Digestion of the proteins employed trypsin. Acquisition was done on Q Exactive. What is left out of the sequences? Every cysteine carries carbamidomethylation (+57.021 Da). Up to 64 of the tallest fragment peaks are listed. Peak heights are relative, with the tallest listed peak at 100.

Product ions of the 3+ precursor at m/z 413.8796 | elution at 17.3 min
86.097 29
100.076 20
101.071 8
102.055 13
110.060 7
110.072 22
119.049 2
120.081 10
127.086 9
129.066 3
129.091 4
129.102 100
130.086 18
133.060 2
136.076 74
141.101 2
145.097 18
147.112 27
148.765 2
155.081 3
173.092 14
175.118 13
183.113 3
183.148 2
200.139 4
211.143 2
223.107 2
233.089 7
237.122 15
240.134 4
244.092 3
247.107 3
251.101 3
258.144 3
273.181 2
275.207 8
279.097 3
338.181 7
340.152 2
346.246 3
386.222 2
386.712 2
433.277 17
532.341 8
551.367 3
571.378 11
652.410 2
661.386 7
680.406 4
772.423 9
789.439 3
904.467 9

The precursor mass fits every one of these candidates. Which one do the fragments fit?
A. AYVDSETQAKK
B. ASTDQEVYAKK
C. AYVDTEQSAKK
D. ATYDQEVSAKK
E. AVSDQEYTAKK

ATYDQEVSAKK, choice D. In terms of matched b and y ions, the counts are 3 for A, 3 for B, 4 for C, 9 for D and 4 for E.

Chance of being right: 99%
Peaks accounted for: 101.071 imm. Q, 102.055 imm. E, 129.102 y1-18, 130.086 y1-17, 136.076 imm. Y, 145.097 a2, 147.112 y1, 155.081 b2-18, 173.092 b2, 240.134 int(VSA-18), 258.144 int(VSA), 275.207 y2, 346.246 y3, 386.222 y7-18^2, 386.712 y7-17^2, 433.277 y4, 532.341 y5, 661.386 y6, 772.423 y7-17, 789.439 y7, 904.467 y8